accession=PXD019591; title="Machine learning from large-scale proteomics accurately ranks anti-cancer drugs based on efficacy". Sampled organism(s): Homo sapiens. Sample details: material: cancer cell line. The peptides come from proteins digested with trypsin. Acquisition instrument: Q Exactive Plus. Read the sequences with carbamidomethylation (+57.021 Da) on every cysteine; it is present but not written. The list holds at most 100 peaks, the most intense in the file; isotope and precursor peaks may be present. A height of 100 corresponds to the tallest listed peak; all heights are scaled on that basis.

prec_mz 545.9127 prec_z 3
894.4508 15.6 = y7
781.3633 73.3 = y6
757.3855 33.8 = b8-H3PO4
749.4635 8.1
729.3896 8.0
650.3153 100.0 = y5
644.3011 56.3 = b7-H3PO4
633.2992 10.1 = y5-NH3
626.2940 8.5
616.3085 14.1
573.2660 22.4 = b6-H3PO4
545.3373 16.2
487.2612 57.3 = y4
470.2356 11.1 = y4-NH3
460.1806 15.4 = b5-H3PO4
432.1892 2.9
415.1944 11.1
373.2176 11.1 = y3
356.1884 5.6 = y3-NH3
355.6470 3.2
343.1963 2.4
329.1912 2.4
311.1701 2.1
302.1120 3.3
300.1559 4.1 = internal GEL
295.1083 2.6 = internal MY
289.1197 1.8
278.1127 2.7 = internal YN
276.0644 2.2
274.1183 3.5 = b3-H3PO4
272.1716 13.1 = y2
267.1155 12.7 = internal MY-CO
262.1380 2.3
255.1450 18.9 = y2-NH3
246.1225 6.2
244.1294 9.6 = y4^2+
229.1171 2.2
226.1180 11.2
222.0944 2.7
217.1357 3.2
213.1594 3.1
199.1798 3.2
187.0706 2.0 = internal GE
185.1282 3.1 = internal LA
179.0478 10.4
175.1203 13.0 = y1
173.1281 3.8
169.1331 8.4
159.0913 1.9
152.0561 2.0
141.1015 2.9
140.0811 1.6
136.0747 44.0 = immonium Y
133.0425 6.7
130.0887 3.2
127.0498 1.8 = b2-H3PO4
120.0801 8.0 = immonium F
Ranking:
  GS[Phospho]FGELALMYNTPR, probability 0.99
Calculated monoisotopic mass: 1634.7164 Da; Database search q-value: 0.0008; Order not fixed by the main ion series: G1-A7